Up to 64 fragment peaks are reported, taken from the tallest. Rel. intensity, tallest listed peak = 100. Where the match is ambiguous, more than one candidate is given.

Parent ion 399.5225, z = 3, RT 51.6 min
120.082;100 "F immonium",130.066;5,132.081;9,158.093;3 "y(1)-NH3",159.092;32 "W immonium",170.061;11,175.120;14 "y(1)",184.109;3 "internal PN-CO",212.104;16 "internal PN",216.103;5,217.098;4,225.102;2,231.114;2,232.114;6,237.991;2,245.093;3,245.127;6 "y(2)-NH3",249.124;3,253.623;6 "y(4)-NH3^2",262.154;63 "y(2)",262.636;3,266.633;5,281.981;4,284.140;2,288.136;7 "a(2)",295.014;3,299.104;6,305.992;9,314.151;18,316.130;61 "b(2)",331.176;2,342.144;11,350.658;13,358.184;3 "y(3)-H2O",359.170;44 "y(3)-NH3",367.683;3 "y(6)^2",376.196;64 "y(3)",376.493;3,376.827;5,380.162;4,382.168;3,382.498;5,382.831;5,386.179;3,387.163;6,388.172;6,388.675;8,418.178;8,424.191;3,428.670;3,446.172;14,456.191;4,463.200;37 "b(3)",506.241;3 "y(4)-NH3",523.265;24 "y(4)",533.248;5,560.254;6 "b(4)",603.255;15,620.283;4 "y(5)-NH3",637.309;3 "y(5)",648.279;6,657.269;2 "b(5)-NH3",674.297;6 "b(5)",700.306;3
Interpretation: WEFPNFNSR, 0.99
Modifications: none | Calculated monoisotopic mass: 1195.5411 Da | Mass error: +3.8 ppm | Explained intensity: 68% | Cleavages seen: 7 of 8 | Source protein: FAST kinase domain-containing protein 4 (TBRG4, Q969Z0) | Organism: Homo sapiens | Residues the ladder does not order: W1-E2

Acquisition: This sample is of Homo sapiens origin. enzyme=trypsin. Fragmentation = HCD.